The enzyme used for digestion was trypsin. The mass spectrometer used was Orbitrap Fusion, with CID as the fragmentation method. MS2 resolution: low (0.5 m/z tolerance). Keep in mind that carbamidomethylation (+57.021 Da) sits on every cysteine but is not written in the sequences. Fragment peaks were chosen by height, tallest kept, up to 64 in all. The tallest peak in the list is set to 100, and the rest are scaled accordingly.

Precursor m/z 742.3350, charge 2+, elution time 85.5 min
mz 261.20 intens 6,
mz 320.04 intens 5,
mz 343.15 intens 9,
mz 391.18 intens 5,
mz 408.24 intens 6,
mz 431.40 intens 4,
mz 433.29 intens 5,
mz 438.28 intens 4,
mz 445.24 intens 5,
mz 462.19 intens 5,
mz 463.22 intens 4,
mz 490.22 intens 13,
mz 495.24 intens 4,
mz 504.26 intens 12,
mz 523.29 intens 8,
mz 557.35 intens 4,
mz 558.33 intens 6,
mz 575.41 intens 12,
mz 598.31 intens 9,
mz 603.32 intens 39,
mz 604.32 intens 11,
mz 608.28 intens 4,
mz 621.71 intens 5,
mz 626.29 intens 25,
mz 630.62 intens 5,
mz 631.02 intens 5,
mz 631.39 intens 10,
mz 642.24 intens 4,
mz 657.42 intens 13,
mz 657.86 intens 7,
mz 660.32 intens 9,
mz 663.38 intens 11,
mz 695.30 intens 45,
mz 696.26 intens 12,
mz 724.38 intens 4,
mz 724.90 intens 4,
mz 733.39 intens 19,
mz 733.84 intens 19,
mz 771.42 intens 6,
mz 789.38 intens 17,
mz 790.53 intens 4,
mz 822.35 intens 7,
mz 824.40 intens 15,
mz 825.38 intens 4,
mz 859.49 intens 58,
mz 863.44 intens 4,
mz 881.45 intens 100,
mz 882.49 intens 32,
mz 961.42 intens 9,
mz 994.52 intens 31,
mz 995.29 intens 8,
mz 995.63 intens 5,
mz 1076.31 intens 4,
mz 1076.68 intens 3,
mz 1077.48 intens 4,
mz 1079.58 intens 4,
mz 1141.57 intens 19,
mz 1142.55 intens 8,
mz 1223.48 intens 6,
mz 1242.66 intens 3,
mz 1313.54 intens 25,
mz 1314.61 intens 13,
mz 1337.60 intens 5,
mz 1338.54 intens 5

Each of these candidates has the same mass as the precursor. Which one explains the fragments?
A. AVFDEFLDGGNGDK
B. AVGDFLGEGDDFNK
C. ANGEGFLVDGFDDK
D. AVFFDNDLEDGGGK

Candidate B, AVGDFLGEGDDFNK.

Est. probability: 99%
Interpreted peaks: y2 at 261.20 | b4 at 343.15 | y3-NH3 at 391.18 | y3 at 408.24 | a5 at 462.19 | b5 at 490.22 | y4 at 523.29 | a6 at 575.41 | b6 at 603.32 | b6 M+1 at 604.32 | b7-H2O at 642.24 | y12++ at 657.42 | b7 at 660.32 | y6 at 695.30 | y6 M+1 at 696.26 | parent-H2O++ at 733.39 | b8-H2O at 771.42 | b8 at 789.38 | b8 M+1 at 790.53 | y7 at 824.40 | y7 M+1 at 825.38 | y8-H2O at 863.44 | y8 at 881.45 | y8 M+1 at 882.49 | b10 at 961.42 | y9 at 994.52 | b11 at 1076.31 | y10 at 1141.57 | y10 M+1 at 1142.55 | b12 at 1223.48 | y12 at 1313.54 | y12 M+1 at 1314.61 | b13 at 1337.60 | b13 M+1 at 1338.54